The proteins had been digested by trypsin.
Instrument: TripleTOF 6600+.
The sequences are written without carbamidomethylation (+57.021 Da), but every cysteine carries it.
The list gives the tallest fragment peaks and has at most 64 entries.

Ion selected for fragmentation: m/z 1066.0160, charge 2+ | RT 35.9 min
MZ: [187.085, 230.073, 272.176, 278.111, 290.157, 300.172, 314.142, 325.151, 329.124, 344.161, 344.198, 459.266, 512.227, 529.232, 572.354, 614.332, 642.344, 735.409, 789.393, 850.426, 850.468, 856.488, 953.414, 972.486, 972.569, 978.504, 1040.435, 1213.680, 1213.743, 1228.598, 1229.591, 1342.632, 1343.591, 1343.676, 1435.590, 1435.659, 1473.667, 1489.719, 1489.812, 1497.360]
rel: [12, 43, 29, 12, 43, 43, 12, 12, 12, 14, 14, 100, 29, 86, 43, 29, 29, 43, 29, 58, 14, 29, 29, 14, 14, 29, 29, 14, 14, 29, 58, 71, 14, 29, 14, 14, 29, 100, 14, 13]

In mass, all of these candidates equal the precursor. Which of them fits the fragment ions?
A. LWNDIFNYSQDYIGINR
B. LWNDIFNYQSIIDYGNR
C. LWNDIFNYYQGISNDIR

A - LWNDIFNYSQDYIGINR. The number of matched b and y ions is 11 for A, 7 for B and 6 for C.

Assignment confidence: 0.99
Marked peaks:
y4: 459.266
y5: 572.354
y6: 735.409
y7: 850.426
y8: 978.504
y10: 1228.598
y11: 1342.632
y12: 1489.719
b2: 300.172
b4: 529.232
b6: 789.393
a2: 272.176